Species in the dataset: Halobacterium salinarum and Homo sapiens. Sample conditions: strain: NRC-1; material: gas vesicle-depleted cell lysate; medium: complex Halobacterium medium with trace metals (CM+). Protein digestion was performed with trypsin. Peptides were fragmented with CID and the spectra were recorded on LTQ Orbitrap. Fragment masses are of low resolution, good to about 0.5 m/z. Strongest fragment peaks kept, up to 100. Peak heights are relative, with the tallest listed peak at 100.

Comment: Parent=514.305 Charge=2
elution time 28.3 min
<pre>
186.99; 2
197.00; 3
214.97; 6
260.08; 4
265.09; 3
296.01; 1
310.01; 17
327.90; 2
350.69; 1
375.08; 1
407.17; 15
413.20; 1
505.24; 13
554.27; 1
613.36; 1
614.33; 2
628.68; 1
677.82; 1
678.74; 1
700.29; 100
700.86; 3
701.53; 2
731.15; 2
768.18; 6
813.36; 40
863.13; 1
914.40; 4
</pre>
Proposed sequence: ITIPVEDIK
Probability correct: 99%
Also possible: none found
Modifications: none
Theoretical neutral mass: 1026.5961 Da
Backbone bonds with an ion: 5 of 8
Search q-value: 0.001
Observed mass: 1026.595 Da
Fragment assignments: y2 (260.08); y3 (375.08); y6 (700.29); y7 (813.36); y8 (914.40); b2 (214.97); b7 (768.18); b2-H2O (197.00); b3-H2O (310.01); a2 (186.99); b4-H2O or y7++ (407.17); precursor-H2O++ (505.24)